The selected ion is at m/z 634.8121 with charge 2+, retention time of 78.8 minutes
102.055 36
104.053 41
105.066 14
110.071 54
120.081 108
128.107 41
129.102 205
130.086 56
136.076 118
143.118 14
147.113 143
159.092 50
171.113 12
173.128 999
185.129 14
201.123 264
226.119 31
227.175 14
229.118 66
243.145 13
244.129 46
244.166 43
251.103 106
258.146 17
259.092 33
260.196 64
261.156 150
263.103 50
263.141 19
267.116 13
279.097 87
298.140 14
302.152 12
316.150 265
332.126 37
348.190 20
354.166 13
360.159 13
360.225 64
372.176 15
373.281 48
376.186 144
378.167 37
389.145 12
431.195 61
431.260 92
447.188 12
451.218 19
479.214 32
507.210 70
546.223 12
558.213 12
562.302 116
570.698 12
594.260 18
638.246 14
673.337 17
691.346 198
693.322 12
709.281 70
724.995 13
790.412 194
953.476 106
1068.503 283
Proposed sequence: SIDYVEMAVNK (0.99)
PTMs: none; Molecular formula: C55H89N13O19S; Theoretical neutral mass: 1267.6118 Da; Backbone bonds with an ion: 9 of 10; Species: Homo sapiens; Stretches of unproven order: S1-I2
Annotated peaks: 102.055 Imm-E, 104.053 Imm-M, 129.102 y1-H2O, 130.086 y1-NH3, 136.076 Imm-Y, 143.118 internal AV-CO, 147.113 y1, 171.113 internal AV, 173.128 a2, 201.123 b2, 229.118 internal ID, 243.145 y2-H2O, 244.129 y2-NH3, 251.103 internal DY-CO, 261.156 y2, 263.141 internal YV, 279.097 internal DY, 298.140 b3-H2O, 302.152 internal MAV, 316.150 b3, 332.126 internal EMA, 360.159 internal VEM, 360.225 y3, 378.167 internal DYV, 431.195 internal VEMA, 431.260 y4, 451.218 a4, 479.214 b4, 507.210 internal DYVE, 562.302 y5, 673.337 y6-H2O, 691.346 y6, 790.412 y7, 953.476 y8, 1068.503 y9

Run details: The sample was taken from Homo sapiens. Fragmentation technique: HCD.